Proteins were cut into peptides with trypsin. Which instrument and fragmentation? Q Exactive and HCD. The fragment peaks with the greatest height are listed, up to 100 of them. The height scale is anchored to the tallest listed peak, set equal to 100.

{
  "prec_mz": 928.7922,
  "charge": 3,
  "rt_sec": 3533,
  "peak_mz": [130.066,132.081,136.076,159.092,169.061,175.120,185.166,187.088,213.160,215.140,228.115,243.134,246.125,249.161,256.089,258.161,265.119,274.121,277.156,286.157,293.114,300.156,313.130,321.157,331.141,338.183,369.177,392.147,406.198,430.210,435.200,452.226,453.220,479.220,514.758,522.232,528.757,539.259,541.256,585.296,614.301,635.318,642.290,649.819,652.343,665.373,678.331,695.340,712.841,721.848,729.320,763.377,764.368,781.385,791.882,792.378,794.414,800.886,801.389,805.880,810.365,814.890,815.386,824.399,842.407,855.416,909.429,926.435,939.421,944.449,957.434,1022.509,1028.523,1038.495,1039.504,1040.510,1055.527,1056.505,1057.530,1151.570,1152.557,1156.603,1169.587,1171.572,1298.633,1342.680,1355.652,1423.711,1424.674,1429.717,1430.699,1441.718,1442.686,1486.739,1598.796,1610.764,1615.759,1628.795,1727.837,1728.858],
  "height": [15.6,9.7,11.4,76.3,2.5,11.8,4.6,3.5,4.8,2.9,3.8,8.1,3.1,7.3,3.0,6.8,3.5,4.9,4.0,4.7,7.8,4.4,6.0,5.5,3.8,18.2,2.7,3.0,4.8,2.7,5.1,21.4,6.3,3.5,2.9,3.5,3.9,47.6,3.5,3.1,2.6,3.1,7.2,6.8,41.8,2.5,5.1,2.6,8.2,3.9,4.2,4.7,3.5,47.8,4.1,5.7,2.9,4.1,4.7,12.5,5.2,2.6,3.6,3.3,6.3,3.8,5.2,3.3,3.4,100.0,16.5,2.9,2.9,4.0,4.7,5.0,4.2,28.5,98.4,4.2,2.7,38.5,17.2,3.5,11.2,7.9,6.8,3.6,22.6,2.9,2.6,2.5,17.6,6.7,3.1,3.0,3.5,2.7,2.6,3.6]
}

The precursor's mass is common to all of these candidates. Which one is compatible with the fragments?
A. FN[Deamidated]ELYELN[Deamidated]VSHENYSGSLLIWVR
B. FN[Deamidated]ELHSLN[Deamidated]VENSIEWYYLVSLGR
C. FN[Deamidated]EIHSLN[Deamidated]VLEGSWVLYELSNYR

Selected: C, FN[Deamidated]EIHSLN[Deamidated]VLEGSWVLYELSNYR. b and y ions with a match: 2 for A, 13 for B and 32 for C.

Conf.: secure
Explained peaks: 136.076 [imm. Y], 159.092 [imm. W], 175.120 [y1], 185.166 [internal VL-28], 213.160 [internal VL], 215.140 [internal EI-28], 243.134 [internal EI], 246.125 [internal SW-28], 249.161 [internal LY-28], 258.161 [internal WV-28], 265.119 [internal YE-28], 274.121 [internal SW], 277.156 [internal LY], 286.157 [internal WV], 293.114 [internal YE], 300.156 [internal LEG], 313.130 [internal GSW-18], 321.157 [y2-17], 331.141 [internal GSW], 338.183 [y2], 392.147 [b3], 406.198 [internal LYE], 430.210 [internal GSWV], 435.200 [y3-17], 452.226 [y3], 479.220 [b8(2+)], 522.232 [y4-17], 528.757 [b9(2+)], 539.259 [y4], 585.296 [b10(2+)], 635.318 [y5-17], 642.290 [b5], 649.819 [b11(2+)], 652.343 [y5], 678.331 [b12(2+)], 712.841 [b13-18(2+)], 721.848 [b13(2+)], 729.320 [b6], 763.377 [y6-18], 781.385 [y6], 805.880 [b14-18(2+)], 814.890 [b14(2+)], 815.386 [b14(2+) M+1], 824.399 [b7-18], 842.407 [b7], 855.416 [b15-18(2+)], 926.435 [y7-18], 939.421 [b8-18], 944.449 [y7], 957.434 [b8], 1028.523 [y17(2+)], 1038.495 [b9-18], 1039.504 [b9-18 M+1], 1040.510 [y8-17], 1056.505 [b9], 1057.530 [y8], 1151.570 [b10-18], 1152.557 [b10-17], 1156.603 [y9], 1169.587 [b10], 1298.633 [b11], 1342.680 [y10], 1355.652 [b12], 1424.674 [b13-18], 1429.717 [y11], 1442.686 [b13], 1486.739 [y12], 1610.764 [b14-18], 1727.837 [b15], 1728.858 [y14]